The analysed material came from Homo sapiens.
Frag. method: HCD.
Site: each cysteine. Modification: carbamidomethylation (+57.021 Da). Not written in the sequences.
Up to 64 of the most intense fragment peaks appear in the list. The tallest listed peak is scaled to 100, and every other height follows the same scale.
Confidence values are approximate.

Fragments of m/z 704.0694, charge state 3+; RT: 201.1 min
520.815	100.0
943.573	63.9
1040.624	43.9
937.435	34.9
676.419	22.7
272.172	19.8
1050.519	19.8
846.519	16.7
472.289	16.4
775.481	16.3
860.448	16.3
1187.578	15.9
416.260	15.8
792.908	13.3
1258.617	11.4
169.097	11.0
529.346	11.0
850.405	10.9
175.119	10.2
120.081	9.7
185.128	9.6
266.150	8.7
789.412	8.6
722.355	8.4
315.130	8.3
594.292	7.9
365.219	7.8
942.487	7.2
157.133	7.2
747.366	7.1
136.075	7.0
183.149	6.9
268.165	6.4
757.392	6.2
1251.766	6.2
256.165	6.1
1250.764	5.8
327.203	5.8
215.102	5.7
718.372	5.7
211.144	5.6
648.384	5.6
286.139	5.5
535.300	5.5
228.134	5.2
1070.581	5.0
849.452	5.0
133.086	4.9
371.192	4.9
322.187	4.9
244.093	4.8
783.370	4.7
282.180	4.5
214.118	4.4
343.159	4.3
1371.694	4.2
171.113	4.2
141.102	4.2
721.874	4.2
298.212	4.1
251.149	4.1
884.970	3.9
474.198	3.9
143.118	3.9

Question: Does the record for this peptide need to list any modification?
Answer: No, nothing to report.

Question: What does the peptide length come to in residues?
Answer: 20 residues.

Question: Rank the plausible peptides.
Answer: ALIEQYAAPLPPAVFLGLAR, firm

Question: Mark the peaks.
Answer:
- imm. F, 120.081
- imm. Y, 136.075
- int. AP-CO, 141.102
- int. AV-CO, 143.118
- a2, 157.133
- int. AP, 169.097
- int. AV, 171.113
- y1, 175.119
- int. PL-CO, 183.149
- b2, 185.128
- int. PL, 211.144
- int. PPA, 266.150
- int. PAV, 268.165
- int. APL, 282.180
- b3, 298.212
- int. PPAV, 365.219
- int. IEQ, 371.192
- y4, 416.260
- y9^2+, 472.289
- y10^2+, 520.815
- y5, 529.346
- y6, 676.419
- b6, 718.372
- y7, 775.481
- b7, 789.412
- y8, 846.519
- b8, 860.448
- y9, 943.573
- y10, 1040.624
- b10, 1070.581
- y12, 1250.764
- y12 M+1, 1251.766

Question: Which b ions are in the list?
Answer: b2, b3, b6, b7, b8 and b10.

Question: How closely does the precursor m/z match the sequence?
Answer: The theoretical m/z is 704.0735, which gives an error of -5.8 ppm.